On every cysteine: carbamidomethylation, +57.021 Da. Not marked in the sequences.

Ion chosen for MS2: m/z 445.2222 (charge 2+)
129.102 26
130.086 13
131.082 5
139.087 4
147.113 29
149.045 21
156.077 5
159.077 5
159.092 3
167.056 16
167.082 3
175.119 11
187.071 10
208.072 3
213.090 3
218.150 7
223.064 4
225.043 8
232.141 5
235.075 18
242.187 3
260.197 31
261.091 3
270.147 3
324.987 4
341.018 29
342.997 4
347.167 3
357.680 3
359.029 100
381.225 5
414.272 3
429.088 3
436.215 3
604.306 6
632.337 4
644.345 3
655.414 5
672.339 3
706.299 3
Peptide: QEAESAVR
P(correct): 0.90
Molecular formula: C35H60N12O15
Theoretical neutral mass: 888.4301 Da
Intensity explained: 4%
Backbone bonds with an ion: 2 of 7
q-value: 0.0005
Protein: DnaJ homolog subfamily C member 11 (DNAJC11, Q9NVH1)
Observed mass: 888.430 Da
Assignments: 175.12 (y1); 632.34 (y6); 436.22 (p-H2O^2)

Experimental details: The sample analysed here came from Homo sapiens. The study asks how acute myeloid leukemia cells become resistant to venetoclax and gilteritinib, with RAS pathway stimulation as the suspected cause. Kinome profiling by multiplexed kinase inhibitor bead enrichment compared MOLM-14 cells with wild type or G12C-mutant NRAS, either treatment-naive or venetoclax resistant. Conditions of this sample: strain: MOLM-14; material: cells; genotype: NRAS G12C; extract: multiplexed kinase inhibitor bead enrichment. Peptides were generated by digestion with trypsin. The instrument was Q Exactive HF, and the fragmentation method was HCD.